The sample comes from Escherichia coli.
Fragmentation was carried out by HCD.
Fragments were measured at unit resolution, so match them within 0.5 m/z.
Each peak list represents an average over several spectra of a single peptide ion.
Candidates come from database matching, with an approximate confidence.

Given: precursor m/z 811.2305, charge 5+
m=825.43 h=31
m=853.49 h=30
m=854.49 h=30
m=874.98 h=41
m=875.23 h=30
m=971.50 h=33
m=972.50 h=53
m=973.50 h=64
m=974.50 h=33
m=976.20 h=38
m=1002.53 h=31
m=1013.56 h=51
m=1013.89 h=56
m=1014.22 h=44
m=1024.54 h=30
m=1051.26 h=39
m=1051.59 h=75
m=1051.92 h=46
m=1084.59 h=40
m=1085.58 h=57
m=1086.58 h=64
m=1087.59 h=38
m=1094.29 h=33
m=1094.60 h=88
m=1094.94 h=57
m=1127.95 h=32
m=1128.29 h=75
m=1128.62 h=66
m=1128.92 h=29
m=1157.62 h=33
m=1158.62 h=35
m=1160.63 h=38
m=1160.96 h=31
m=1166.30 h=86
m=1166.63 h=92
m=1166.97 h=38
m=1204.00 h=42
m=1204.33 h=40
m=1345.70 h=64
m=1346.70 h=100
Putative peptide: SVEELNTELLN[+0.9840]LLREQFNLRMQAASGQLQQSHLLK, 45%; or SVEELN[+0.9840]TELLNLLREQFNLRMQAASGQLQQSHLLK, 30%; or SVEELNTELLNLLREQFN[+0.9840]LRMQAASGQLQQSHLLK, 10%
The doubt is over which residue is modified.
Protein: Large ribosomal subunit protein uL29 (rpmC, P0A7M6)
Fragment assignments, assuming the first: y7 at 853.49, y19++ at 1085.58, y9 at 1094.60, b10 at 1128.62